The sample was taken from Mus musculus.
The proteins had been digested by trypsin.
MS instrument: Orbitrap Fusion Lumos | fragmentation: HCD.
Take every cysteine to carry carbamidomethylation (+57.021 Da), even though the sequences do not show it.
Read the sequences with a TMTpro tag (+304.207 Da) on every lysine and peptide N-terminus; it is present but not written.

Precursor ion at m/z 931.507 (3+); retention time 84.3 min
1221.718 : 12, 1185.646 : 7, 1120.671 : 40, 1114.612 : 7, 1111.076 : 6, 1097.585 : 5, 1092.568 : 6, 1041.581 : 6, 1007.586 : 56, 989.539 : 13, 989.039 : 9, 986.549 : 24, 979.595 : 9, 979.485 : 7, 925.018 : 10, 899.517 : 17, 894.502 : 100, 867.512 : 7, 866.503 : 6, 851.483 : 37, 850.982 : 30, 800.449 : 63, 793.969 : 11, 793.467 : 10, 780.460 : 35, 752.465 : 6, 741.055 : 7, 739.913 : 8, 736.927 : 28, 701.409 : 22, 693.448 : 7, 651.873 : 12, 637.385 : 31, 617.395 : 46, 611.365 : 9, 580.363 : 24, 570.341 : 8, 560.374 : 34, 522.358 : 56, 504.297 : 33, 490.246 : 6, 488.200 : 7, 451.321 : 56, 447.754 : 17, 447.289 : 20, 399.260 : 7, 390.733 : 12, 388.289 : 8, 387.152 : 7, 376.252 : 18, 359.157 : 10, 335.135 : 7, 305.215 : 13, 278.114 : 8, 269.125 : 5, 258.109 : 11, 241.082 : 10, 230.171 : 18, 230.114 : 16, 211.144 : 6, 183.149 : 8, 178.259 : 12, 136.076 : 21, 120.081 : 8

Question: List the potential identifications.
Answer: AALGYNILTQEEAQSVYDAK
ID confidence: 99%
Lower-ranked matches: none found

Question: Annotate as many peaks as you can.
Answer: immonium Y (136.076); TQ internal (230.114); QE internal (258.109); YN internal (278.114); cleaved tag (305.215); GYN internal (335.135); TQE internal (359.157); b1 (376.252); QEE internal (387.152); b2 (447.289); y1 (451.321); TQEE internal (488.200); y2 (522.358); b3 (560.374); b4 (617.395); y3 (637.385); a5 (752.465); b5 (780.460); y4 (800.449); a6 (866.503); b6 (894.502); y5 (899.517); a7 (979.595); y6 (986.549); b7 (1007.586); y7-NH3 (1097.585); y7 (1114.612); b8 (1120.671); y8 (1185.646); b9 (1221.718)

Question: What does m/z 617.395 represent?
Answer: The peak at m/z 617.395 belongs to b4, i.e. the first 4 residues (AALG), charge 1+.